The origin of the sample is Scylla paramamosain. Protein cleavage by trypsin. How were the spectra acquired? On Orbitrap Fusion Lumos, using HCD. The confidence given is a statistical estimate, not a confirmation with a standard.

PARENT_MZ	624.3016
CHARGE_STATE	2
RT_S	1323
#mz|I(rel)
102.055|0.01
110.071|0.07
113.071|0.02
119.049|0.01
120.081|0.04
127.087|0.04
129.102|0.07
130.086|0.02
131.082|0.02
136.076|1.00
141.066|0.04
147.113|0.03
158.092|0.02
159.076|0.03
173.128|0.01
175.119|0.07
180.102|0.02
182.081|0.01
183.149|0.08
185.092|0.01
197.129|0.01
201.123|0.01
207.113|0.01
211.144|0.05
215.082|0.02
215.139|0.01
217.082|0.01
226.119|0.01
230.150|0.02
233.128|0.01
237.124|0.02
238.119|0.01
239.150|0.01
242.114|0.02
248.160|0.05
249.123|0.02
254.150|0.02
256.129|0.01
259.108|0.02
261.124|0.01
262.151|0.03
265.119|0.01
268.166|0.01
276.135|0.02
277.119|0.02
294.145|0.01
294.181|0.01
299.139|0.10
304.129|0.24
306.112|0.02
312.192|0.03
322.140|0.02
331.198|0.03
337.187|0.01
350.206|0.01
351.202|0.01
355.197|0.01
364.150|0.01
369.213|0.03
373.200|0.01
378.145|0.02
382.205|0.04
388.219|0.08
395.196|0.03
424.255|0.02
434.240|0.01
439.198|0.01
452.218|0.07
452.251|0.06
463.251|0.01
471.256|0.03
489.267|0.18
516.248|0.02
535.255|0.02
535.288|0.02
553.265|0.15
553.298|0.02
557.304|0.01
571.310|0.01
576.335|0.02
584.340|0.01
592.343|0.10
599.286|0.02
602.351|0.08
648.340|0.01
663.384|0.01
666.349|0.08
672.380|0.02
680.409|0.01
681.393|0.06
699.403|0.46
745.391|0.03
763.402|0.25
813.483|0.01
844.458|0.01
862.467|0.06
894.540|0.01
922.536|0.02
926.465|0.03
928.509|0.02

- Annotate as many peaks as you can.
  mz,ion
129.102,y1-H2O
130.086,y1-NH3
131.082,a2
136.076,immonium Y
141.066,b2-H2O
147.113,y1
159.076,b2
183.149,internal PL-CO
197.129,internal LT-H2O
211.144,internal PL
215.139,internal LT
230.150,y2-H2O
233.128,internal YP-CO
237.124,internal TY-CO
248.160,y2
261.124,internal YP
265.119,internal TY
294.145,a3
294.181,internal PLT-H2O
304.129,b3-H2O
306.112,internal TGM[Oxidation]
312.192,internal PLT
322.140,b3
331.198,y3-CH4SO
350.206,y7-CH4SO 2+
369.213,internal PLTG
373.200,y7-H2O 2+
382.205,y7 2+
388.219,y4-CH4SO
395.196,y3
452.218,y4
489.267,y5-CH4SO
516.248,internal PLTGM[Oxidation]
535.255,y5-H2O
553.265,y5
602.351,y6-CH4SO
648.340,y6-H2O
666.349,y6
699.403,y7-CH4SO
745.391,y7-H2O
763.402,y7
862.467,y8-CH4SO
926.465,y8

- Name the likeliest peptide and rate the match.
  GTYYPLTGM[Oxidation]TK
P(correct): 99%

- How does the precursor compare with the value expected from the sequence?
  With a calculated m/z of 624.3025, the error comes to -1.4 ppm.

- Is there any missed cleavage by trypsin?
  None present.

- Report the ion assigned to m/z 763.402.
  The peak at m/z 763.402 belongs to y7, i.e. the last 7 residues (PLTGMTK), charge 1+.